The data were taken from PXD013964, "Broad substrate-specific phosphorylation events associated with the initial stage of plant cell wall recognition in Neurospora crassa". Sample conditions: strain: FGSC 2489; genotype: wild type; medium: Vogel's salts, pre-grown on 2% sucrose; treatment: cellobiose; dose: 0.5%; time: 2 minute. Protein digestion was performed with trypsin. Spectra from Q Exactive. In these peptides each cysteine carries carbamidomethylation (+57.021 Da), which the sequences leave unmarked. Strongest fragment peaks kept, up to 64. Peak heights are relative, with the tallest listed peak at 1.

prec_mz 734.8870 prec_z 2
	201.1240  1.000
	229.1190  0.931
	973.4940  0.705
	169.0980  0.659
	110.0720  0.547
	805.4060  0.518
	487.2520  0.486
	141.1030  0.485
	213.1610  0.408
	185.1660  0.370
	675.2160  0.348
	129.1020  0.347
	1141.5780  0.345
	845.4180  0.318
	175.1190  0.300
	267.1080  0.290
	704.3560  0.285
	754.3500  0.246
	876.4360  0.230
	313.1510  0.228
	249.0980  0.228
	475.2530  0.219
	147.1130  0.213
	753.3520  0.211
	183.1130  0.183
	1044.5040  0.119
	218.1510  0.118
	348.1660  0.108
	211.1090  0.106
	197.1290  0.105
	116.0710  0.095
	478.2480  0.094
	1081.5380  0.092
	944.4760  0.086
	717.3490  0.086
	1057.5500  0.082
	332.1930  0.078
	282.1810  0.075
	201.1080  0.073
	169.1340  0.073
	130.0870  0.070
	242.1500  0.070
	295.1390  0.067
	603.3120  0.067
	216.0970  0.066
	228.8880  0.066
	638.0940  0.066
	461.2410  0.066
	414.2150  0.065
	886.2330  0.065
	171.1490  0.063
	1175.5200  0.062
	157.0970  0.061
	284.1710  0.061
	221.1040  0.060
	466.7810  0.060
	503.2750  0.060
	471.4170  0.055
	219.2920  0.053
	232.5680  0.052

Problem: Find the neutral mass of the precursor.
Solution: With 1.00728 as the proton mass, (m/z − 1.00728) × 2 = 1467.759 Da.

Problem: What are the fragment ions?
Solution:
147.11 → y1
218.15 → y2
475.25 → y5
603.31 → y6
704.36 → y7
805.41 → y8
876.44 → y9
973.49 → y10
487.25 → y10 2+
1141.58 → y12
229.12 → b2
129.10 → y1-H2O
130.09 → y1-NH3
478.25 → y10-H2O 2+
211.11 → b2-H2O
201.12 → a2
141.10 → internal-PA-CO
169.10 → internal-PA
169.13 → internal-VP-CO
197.13 → internal-VP

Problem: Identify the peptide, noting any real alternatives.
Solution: EVVPAPATTQAGEAK
Estimated probability: 0.99
Next best: none

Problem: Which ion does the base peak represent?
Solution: Ion: a2. m/z: 201.1240. Corresponds to the first 2 residues (EV), charge 1+, minus CO.

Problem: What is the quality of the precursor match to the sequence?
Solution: Theoretical m/z = 734.8857, thus error = +1.7 ppm.